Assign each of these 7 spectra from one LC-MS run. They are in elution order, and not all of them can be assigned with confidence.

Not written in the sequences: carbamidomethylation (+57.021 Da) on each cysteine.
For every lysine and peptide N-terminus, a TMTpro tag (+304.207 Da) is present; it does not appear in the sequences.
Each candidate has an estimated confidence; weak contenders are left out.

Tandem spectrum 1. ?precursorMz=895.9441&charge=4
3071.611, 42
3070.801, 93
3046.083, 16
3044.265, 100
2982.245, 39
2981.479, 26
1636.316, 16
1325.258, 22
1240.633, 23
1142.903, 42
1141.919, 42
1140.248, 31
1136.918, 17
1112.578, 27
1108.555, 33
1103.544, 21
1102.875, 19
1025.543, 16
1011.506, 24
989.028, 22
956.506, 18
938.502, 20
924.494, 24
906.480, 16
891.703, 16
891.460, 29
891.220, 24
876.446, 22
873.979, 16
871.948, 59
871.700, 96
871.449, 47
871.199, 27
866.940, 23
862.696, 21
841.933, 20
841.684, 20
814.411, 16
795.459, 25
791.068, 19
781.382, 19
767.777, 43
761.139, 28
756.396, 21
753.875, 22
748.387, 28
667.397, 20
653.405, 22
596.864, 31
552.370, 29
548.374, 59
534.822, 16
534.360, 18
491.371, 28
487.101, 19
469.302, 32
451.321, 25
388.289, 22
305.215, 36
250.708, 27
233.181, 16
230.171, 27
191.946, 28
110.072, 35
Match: AEKPSALNS[Phospho]EEETHEQSTEQDKT
Chance of being right: 0.95
Explained intensity: 34%
Cleavages seen: 11 of 22
Termini: one end was not made by the enzyme
Fragment matches: 552.370: y(2), 667.397: y(3), 795.459: y(4), 924.494: y(5), 1025.543: y(6), 1112.578: y(7), 1240.633: y(8), 753.875: y(10)++, 469.302: b(3)++, 596.864: b(6)++, 653.405: b(7)++, 534.360: y(2)-H2O, 906.480: y(5)-H2O, 873.979: b(11)-H3PO4++, 938.502: b(12)-H3PO4++, 989.028: b(13)-H3PO4++, 871.449: prec-H3PO4++++, 110.072: imm(H), 305.215: tag ion, 871.700: prec-H3PO4++++ isotope, 871.948: prec-H3PO4++++ 2nd isotope

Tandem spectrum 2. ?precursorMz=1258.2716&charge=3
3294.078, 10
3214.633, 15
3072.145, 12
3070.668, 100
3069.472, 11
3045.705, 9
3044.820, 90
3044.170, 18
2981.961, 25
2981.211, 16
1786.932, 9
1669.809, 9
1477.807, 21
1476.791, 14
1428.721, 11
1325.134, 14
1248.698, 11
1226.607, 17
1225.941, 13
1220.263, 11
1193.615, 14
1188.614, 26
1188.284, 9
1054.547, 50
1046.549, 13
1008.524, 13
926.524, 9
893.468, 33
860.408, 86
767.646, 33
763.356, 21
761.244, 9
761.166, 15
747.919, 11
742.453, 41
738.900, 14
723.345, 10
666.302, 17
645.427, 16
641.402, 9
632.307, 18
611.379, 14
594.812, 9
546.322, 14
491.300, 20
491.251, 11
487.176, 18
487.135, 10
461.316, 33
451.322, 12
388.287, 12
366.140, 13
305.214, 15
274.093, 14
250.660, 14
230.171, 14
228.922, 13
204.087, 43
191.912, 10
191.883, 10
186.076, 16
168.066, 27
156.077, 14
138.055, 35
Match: RPTT[Phospho]PAPT[Phospho]PTT[Phospho]PPQPPDPSKPPPGPMQH
Chance of being right: 0.60
Other possibilities: RPT[Phospho]TPAPT[Phospho]PTT[Phospho]PPQPPDPSKPPPGPMQH - 0.20; RPTT[Phospho]PAPT[Phospho]PT[Phospho]TPPQPPDPSKPPPGPMQH - 0.05; something else - 0.15
Fragment matches, assuming the first: 156.077: y(1), 666.302: y(6), 763.356: y(7), 860.408: y(8), 1476.791: y(11), 738.900: y(11)++, 893.468: y(14)++, 1054.547: y(17)++, 461.316: b(1), 1008.524: b(6), 641.402: b(3)-H2O, 742.453: b(4)-H3PO4, 1188.614: b(8)-H3PO4, 594.812: b(8)-H3PO4++, 632.307: int(PPQPPD), 926.524: int(PPDPSK), 305.214: tag ion, 1477.807: y(11) isotope

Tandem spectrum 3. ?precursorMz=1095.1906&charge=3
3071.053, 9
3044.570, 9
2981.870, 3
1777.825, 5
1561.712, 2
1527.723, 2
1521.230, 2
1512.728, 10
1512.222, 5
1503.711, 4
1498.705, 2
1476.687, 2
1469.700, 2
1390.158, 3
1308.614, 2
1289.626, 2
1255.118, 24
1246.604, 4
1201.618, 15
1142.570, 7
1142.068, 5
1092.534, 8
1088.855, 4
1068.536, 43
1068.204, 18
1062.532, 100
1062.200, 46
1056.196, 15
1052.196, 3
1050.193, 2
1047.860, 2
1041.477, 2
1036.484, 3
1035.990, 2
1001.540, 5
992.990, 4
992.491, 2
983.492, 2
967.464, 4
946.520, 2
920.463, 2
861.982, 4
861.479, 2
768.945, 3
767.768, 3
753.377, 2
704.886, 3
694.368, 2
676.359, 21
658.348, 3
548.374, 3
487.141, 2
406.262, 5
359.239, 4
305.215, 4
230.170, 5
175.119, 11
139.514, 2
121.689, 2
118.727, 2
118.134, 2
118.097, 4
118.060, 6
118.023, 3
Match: TGGSS[Phospho]PEVLHRPFGCDAESQALNEAIR with an M+1 precursor
Chance of being right: 0.98
Explained intensity: 60%
Cleavages seen: 12 of 26
Fragment matches: 175.119: y(1), 359.239: y(3), 1001.540: y(9), 1201.618: y(11), 1476.687: y(13), 1777.825: y(16), 967.464: y(17)++, 1035.990: y(18)++, 1092.534: y(19)++, 1142.068: y(20)++, 1255.118: y(22)++, 406.262: b(1), 753.377: b(11)++, 1041.477: b(16)++, 1246.604: y(22)-NH3++, 1289.626: y(23)-H3PO4++, 1390.158: y(26)-H3PO4++, 676.359: b(5)-H3PO4, 992.491: b(16)-H3PO4++, 1062.200: prec-H3PO4+++, 1088.855: prec-H2O+++, 305.215: tag ion, 992.990: b(16)-H3PO4++ isotope, 1036.484: y(18)++ isotope, 1062.532: prec-H3PO4+++ isotope, 1142.570: y(20)++ isotope

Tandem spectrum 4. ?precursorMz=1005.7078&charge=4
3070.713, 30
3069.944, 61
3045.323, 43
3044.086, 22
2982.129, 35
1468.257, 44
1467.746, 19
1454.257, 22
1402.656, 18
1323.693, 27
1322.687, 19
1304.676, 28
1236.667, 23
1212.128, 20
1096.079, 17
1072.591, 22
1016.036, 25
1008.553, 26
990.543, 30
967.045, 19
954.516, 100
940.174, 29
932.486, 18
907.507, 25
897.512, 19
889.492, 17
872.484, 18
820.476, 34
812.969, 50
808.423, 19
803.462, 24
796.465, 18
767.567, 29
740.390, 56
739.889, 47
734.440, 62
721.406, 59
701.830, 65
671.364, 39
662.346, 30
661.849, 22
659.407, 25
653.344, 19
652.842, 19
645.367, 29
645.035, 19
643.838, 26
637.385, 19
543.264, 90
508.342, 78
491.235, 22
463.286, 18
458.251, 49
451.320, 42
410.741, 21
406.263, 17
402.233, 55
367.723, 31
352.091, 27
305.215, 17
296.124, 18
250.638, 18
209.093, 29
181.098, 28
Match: GTPVHTPKES[Phospho]PAGT[Phospho]PNPT[Phospho]PPSS[Phospho]PSVGGVPWR
Chance of being right: 0.70
Other possibilities: GTPVHTPKES[Phospho]PAGT[Phospho]PNPT[Phospho]PPS[Phospho]SPSVGGVPWR - 0.15; something else - 0.15
Fragment matches, assuming the first: 458.251: y(3), 671.364: y(6), 954.516: y(9), 1402.656: y(13), 701.830: y(13)++, 463.286: b(2), 659.407: b(4), 796.465: b(5), 897.512: b(6), 1304.676: y(13)-H3PO4, 652.842: y(13)-H3PO4++, 812.969: b(10)-H3PO4++, 1016.036: b(14)-H3PO4++, 352.091: int(PSS[Phospho]), 305.215: tag ion, 653.344: y(13)-H3PO4++ isotope

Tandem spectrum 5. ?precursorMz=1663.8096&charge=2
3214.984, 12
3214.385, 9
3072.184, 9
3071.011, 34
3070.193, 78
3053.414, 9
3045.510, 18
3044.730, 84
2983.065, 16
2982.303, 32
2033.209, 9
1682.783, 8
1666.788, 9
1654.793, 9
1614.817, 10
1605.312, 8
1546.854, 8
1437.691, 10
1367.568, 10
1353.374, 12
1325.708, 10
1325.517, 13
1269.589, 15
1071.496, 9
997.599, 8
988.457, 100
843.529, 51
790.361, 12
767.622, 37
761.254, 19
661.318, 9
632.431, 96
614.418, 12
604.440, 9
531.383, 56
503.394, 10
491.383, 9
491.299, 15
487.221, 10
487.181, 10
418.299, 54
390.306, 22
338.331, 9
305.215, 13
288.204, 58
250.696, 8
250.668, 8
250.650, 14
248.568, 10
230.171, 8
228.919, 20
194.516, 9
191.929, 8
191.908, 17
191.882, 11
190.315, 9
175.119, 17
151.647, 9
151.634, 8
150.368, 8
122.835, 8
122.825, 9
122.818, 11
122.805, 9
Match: LLTPNPGYGTQVGTSPAPTT[Phospho]PTEEEDLR with an M+1 precursor
Chance of being right: 0.95
Explained intensity: 47%
Cleavages seen: 11 of 27
Fragment matches: 175.119: y(1), 288.204: y(2), 661.318: y(5), 790.361: y(6), 988.457: y(8), 1367.568: y(11), 418.299: b(1), 531.383: b(2), 632.431: b(3), 843.529: b(5), 997.599: b(7), 1071.496: y(9)-H3PO4, 1269.589: y(11)-H3PO4, 1437.691: y(13)-H3PO4, 1682.783: y(16)-H3PO4, 614.418: b(3)-H2O, 390.306: a(1), 503.394: a(2), 604.440: a(3), 1654.793: prec-NH3++, 305.215: tag ion

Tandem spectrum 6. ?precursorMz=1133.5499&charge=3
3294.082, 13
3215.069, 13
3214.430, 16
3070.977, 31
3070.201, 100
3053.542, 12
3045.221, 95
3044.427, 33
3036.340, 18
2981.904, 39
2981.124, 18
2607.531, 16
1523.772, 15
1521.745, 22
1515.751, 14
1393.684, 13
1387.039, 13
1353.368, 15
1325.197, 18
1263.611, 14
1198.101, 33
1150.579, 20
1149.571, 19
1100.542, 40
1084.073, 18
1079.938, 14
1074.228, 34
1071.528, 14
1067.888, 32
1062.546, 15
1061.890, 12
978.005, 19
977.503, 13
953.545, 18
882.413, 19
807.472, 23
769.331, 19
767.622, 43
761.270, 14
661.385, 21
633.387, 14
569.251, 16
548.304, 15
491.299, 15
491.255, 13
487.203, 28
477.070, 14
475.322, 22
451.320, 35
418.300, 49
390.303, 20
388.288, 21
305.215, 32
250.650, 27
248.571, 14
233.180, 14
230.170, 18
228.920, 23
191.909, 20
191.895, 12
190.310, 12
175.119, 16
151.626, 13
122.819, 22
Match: LGPPS[Phospho]S[Phospho]PSAADKEENPAVLAESCFR with an M+1 precursor
Chance of being right: 0.85
Other possibilities: something else - 0.15
Explained intensity: 24%
Cleavages seen: 10 of 24
Fragment matches: 175.119: y(1), 569.251: y(4), 769.331: y(6), 882.413: y(7), 1149.571: y(10), 1263.611: y(11), 977.503: y(14)++, 1198.101: y(19)++, 418.300: b(1), 475.322: b(2), 390.303: a(1), 1100.542: prec-H3PO4+++, 305.215: tag ion, 978.005: y(14)++ isotope, 1150.579: y(10) isotope

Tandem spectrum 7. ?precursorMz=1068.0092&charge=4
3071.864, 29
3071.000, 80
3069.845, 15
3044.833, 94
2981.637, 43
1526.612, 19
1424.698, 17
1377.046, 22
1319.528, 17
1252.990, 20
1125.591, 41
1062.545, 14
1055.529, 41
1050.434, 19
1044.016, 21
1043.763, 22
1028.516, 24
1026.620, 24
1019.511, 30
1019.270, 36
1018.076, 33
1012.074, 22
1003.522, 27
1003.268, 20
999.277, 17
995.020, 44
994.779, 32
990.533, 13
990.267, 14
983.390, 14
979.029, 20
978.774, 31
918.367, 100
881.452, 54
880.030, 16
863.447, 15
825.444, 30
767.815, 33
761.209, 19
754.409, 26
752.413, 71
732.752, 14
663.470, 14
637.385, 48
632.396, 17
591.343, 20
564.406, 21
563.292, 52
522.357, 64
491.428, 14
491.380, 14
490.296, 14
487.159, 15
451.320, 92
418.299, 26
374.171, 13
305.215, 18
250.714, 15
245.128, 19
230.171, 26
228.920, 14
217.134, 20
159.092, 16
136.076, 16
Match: IVDEQGDM[Oxidation]DFQIS[Phospho]PDRKTS[Phospho]T[Phospho]DFSEVIK
Chance of being right: 0.25
Other possibilities: IVDEQGDM[Oxidation]DFQIS[Phospho]PDRKT[Phospho]S[Phospho]TDFSEVIK - 0.20; IVDEQGDM[Oxidation]DFQIS[Phospho]PDRKT[Phospho]ST[Phospho]DFSEVIK - 0.10; something else - 0.45
Fragment matches, assuming the first: 451.320: y(1), 564.406: y(2), 663.470: y(3), 1026.620: y(6), 418.299: b(1), 632.396: b(3), 305.215: tag ion

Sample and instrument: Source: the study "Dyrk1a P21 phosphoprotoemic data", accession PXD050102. Source organism: Mus musculus. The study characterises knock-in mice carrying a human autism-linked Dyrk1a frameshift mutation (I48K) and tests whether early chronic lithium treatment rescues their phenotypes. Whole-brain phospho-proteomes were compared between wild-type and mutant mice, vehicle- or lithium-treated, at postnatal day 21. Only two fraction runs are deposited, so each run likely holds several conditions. Recorded for this sample: material: whole brain; time: postnatal day 21; extract: phosphopeptide immunoaffinity enrichment. Digestion enzyme: trypsin. Mass spectrometer Orbitrap Fusion, fragmentation HCD.